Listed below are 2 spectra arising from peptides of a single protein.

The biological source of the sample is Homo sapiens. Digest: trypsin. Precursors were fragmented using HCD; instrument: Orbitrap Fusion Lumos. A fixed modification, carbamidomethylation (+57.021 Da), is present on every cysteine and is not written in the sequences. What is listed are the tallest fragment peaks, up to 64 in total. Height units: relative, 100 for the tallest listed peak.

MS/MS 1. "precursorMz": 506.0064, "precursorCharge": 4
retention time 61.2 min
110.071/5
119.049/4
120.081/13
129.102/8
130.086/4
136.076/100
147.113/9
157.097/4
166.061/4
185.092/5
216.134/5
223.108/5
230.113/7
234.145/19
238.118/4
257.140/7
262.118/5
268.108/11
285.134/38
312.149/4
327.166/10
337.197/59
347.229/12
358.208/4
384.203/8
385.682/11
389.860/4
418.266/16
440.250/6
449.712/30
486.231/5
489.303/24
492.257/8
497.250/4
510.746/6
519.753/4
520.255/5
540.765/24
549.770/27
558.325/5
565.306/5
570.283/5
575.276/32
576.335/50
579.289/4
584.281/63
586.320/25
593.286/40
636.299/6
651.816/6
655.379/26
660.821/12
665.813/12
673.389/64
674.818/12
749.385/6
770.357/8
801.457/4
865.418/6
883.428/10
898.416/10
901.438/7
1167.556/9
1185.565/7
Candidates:
  FHVDRN[Deamidated]QLSSYPSAALSK (prob. 0.95)
Peak assignments:
110.071/5 = immonium H
119.049/4 = ?
120.081/13 = immonium F
129.102/8 = y1-H2O
130.086/4 = y1-NH3
136.076/100 = immonium Y
147.113/9 = y1
157.097/4 = int PS-CO
166.061/4 = ?
185.092/5 = int PS
216.134/5 = y2-H2O
223.108/5 = ?
230.113/7 = int SAA
234.145/19 = y2
238.118/4 = ?
257.140/7 = a2
262.118/5 = ?
268.108/11 = ?
285.134/38 = b2
312.149/4 = ?
327.166/10 = int PSAA
337.197/59 = y7(2+)
347.229/12 = y3
358.208/4 = ?
384.203/8 = b3
385.682/11 = b6(2+)
389.860/4 = ?
418.266/16 = y4
440.250/6 = int PSAAL
449.712/30 = b7(2+)
486.231/5 = int VDRN[Deamidated]
489.303/24 = y5
492.257/8 = ?
497.250/4 = b8-H2O(2+)
510.746/6 = ?
519.753/4 = ?
520.255/5 = ?
540.765/24 = b9-H2O(2+)
549.770/27 = b9(2+)
558.325/5 = y6-H2O
565.306/5 = ?
570.283/5 = ?
575.276/32 = ?
576.335/50 = y6
579.289/4 = ?
584.281/63 = b10-H2O(2+)
586.320/25 = ?
593.286/40 = b10(2+)
636.299/6 = ?
651.816/6 = ?
655.379/26 = y7-H2O
660.821/12 = ?
665.813/12 = b11-H2O(2+)
673.389/64 = y7
674.818/12 = b11(2+)
749.385/6 = ?
770.357/8 = b6
801.457/4 = ?
865.418/6 = ?
883.428/10 = ?
898.416/10 = b7
901.438/7 = ?
1167.556/9 = b10-H2O
1185.565/7 = b10

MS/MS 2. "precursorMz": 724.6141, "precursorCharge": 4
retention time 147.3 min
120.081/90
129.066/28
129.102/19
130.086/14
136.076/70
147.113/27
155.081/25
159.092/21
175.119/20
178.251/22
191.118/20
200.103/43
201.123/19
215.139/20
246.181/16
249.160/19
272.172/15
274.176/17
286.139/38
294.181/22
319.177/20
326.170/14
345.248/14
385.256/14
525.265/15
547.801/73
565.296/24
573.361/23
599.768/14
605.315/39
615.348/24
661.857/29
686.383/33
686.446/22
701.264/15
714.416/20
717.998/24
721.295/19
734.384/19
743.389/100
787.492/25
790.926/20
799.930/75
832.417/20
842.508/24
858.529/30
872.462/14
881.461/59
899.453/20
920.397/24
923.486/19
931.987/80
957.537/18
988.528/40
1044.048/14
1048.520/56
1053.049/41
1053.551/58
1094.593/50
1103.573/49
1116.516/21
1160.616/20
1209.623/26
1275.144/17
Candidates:
  AGAFDDLTELTYLYLDHN[Deamidated]KVTELPR (prob. 0.99)
Peak assignments:
120.081/90 = immonium F
129.066/28 = b2
129.102/19 = ?
130.086/14 = ?
136.076/70 = immonium Y
147.113/27 = ?
155.081/25 = ?
159.092/21 = ?
175.119/20 = y1
178.251/22 = ?
191.118/20 = ?
200.103/43 = b3
201.123/19 = int VT
215.139/20 = int LT
246.181/16 = ?
249.160/19 = ?
272.172/15 = y2
274.176/17 = ?
286.139/38 = ?
294.181/22 = ?
319.177/20 = ?
326.170/14 = ?
345.248/14 = ?
385.256/14 = y3
525.265/15 = ?
547.801/73 = y9(2+)
565.296/24 = ?
573.361/23 = ?
599.768/14 = ?
605.315/39 = y10(2+)
615.348/24 = y5
661.857/29 = y11(2+)
686.383/33 = ?
686.446/22 = ?
701.264/15 = ?
714.416/20 = y6
717.998/24 = ?
721.295/19 = ?
734.384/19 = y12-H2O(2+)
743.389/100 = y12(2+)
787.492/25 = ?
790.926/20 = y13-H2O(2+)
799.930/75 = y13(2+)
832.417/20 = ?
842.508/24 = y7
858.529/30 = ?
872.462/14 = y14-H2O(2+)
881.461/59 = y14(2+)
899.453/20 = y22(3+)
920.397/24 = b9
923.486/19 = ?
931.987/80 = y15(2+)
957.537/18 = y8
988.528/40 = y16(2+)
1044.048/14 = y17-H2O(2+)
1048.520/56 = ?
1053.049/41 = y17(2+)
1053.551/58 = y17(2+) iso1
1094.593/50 = y9
1103.573/49 = y18(2+)
1116.516/21 = b11-H2O
1160.616/20 = ?
1209.623/26 = y10
1275.144/17 = y21(2+)

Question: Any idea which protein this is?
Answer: Chondroadherin (CHAD, O15335).

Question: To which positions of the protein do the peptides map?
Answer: AGAFDDLTELTYLYLDHNKVTELPR (116-140), FHVDRNQLSSYPSAALSK (200-217).

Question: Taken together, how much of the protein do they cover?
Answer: The covered part amounts to 43 of 359 residues (12%).